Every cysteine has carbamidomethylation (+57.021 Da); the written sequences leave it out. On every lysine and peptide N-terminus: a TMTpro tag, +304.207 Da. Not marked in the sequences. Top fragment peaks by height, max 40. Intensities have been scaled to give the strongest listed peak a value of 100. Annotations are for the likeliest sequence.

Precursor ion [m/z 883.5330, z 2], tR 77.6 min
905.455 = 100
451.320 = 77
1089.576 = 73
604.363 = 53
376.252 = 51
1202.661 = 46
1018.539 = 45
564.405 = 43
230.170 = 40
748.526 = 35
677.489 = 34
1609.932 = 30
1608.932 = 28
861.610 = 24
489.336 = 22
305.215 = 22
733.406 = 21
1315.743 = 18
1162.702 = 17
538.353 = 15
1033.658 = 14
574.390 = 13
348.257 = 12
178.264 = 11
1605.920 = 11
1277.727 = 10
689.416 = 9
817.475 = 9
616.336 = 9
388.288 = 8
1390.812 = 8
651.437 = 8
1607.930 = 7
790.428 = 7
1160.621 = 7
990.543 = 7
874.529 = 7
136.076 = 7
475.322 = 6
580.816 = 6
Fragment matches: intact tag (305.22) | a1 (348.26) | b1 (376.25) | y1 (451.32) | b2 (489.34) | y2 (564.41) | b3 (604.36) | y3 (677.49) | b4 (733.41) | y4 (748.53) | b5 (790.43) | y5 (861.61) | prec-H2O^2 (874.53) | b6 (905.46) | a7 (990.54) | b7 (1018.54) | y7 (1033.66) | b8 (1089.58) | y8 (1162.70) | b9 (1202.66) | y9 (1277.73) | b10 (1315.74) | y10 (1390.81)
ID: ALDEGDIALLK
Match probability: 99%
Chemical formula: C67[13C]14H138N14[15N]4O24
Monoisotopic mass: 1765.0482 Da
Species: Mus musculus
Neutral mass: 1765.051 Da
Stretches of unproven order: none

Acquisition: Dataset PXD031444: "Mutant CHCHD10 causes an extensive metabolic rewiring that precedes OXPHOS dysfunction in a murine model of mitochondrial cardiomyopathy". Sample source (organism): Mus musculus. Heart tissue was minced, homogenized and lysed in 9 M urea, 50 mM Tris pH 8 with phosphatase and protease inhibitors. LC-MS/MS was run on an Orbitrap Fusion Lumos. The sample: material: heart. Digestion: trypsin. How were the spectra acquired? On Orbitrap Fusion Lumos, using HCD.